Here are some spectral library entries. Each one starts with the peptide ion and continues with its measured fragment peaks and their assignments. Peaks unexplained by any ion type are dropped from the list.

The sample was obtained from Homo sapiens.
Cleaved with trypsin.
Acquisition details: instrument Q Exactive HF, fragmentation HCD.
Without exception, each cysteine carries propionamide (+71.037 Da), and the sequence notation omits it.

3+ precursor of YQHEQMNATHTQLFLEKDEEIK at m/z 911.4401
260.198|47 <y2>, 292.129|43 <b2>, 429.187|59 <b3>, 518.284|33 <y4>, 735.316|37 <b12++>, 761.411|32 <y6>, 814.398|79 <y20+++>, 890.452|41 <y7>, 905.771|55 <prec-NH3+++>, 906.114|100 <prec-NH3+++ 13C>
1003.537|47 <y8>, 1079.531|44 <y18-NH3++>, 1150.605|78 <y9>, 1152.573|59 <y19++>, 1221.096|74 <y20++>, 1263.685|45 <y10>, 1391.743|32 <y11>, 1492.806|39 <y12>
Assignment confidence: 99%

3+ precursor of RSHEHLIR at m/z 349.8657
84.045|5 <imm. E-H2O>, 86.097|100 <imm. L/I>, 102.055|6 <imm. E>, 110.072|20 <imm. H>, 112.087|3 <imm. R-NH3>, 175.119|14 <y1>, 269.677|4 <y4++>, 288.202|3 <y2>, 381.201|4 <b3>, 401.287|7 <y3>
510.248|4 <b4>, 538.344|3 <y4>
Assignment confidence: 99%

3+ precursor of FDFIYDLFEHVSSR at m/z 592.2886
136.076|72 <imm. Y>, 175.119|24 <y1>, 233.165|77 <internal-FI-CO>, 235.108|78 <a2>, 261.159|29 <internal-FI>, 263.103|100 <b2>, 279.098|20 <internal-YD>, 349.184|39 <y3>, 392.181|32 <internal-IYD>, 410.169|21 <b3>
448.252|37 <y4>, 487.757|32 <y8++>, 545.266|29 <y9++>, 585.311|63 <y5>, 626.802|68 <y10++>, 714.354|66 <y6>, 861.421|82 <y7>, 974.499|34 <y8>, 1089.538|45 <y9>, 1252.601|65 <y10>
Assignment confidence: 99%

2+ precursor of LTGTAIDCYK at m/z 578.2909
84.081|24 <imm. K-NH3>, 86.097|100 <imm. L/I>, 129.102|38 <y1-H2O>, 136.076|9 <imm. Y>, 147.113|15 <y1>, 157.133|9 <internal-AI-CO>, 185.129|10 <internal-AI>, 187.144|39 <a2>, 215.140|22 <b2>, 484.224|17 <y3>
599.248|22 <y4>, 712.332|28 <y5>, 783.369|21 <y6>, 884.420|10 <y7>, 941.442|49 <y8>, 1042.492|18 <y9>
Assignment confidence: 99%

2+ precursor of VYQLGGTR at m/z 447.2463
72.081|88 <imm. V>, 74.061|11 <imm. T>, 84.045|25 <imm. Q-NH3>, 86.097|74 <imm. L/I>, 101.071|38 <imm. Q>, 136.076|100 <imm. Y>, 175.119|26 <y1>, 235.144|73 <a2>, 263.139|17 <b2>, 292.129|14 <internal-YQ>
307.174|21 <y6-H2O++>, 333.189|7 <y3>, 373.183|7 <b3-H2O>, 390.209|60 <y4>, 503.295|61 <y5>, 614.330|23 <y6-NH3>, 631.352|73 <y6>, 794.413|16 <y7>
Assignment confidence: 99%